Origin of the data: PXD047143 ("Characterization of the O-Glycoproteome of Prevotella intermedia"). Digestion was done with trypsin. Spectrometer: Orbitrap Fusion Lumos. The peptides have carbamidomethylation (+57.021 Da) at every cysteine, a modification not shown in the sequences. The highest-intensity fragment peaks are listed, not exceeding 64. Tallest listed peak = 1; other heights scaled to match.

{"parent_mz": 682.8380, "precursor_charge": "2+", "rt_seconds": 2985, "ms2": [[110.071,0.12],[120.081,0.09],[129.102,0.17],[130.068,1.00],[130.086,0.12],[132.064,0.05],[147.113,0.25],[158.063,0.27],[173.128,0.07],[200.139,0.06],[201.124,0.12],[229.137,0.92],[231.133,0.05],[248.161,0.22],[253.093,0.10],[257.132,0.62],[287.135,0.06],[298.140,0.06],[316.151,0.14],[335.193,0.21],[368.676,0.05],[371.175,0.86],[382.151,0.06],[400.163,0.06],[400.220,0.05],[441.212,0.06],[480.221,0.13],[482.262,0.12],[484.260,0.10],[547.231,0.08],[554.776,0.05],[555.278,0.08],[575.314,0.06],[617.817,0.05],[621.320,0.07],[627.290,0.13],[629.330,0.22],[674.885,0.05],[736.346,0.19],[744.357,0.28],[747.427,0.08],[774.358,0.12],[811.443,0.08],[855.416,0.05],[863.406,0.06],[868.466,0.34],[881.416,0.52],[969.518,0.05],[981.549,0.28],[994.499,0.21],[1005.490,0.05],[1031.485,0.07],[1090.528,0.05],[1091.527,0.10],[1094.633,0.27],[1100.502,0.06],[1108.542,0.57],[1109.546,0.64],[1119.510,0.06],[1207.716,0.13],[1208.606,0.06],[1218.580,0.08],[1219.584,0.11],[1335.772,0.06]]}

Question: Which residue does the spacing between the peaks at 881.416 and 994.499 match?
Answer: They sit 113.083 apart, and that matches leucine or isoleucine (L/I) (residue mass 113.084).

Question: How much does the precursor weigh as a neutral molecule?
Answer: The m/z less the proton mass (1.00728), all multiplied by 2, is 1363.661 Da.

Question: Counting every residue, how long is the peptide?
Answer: 11 residues long.

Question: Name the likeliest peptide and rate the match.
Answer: [Delta:H(2)C(2)]-MVNLHDFFSTK
Reliability: strong, 85%

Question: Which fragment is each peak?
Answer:
mz,ion
110.071,imm. H
120.081,imm. F
129.102,y1-H2O
130.068,a1
130.086,y1-NH3
147.113,y1
158.063,b1
229.137,a2
231.133,y2-NH3
248.161,y2
253.093,int. HD
257.132,b2
335.193,y3
368.676,b6^2
371.175,b3
400.163,int. HDF
441.212,y7^2
480.221,int. NLHD
482.262,y4
484.260,b4
547.231,int. HDFF
554.776,y9^2
621.320,b5
629.330,y5
736.346,b6
744.357,y6
863.406,y7-H2O
881.416,y7
994.499,y8
1090.528,y9-H2O
1091.527,y9-NH3
1108.542,y9
1109.546,y9 iso1

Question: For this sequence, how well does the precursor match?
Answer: The expected m/z is 682.8370, making the error +1.5 ppm.

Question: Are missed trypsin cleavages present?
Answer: It has none.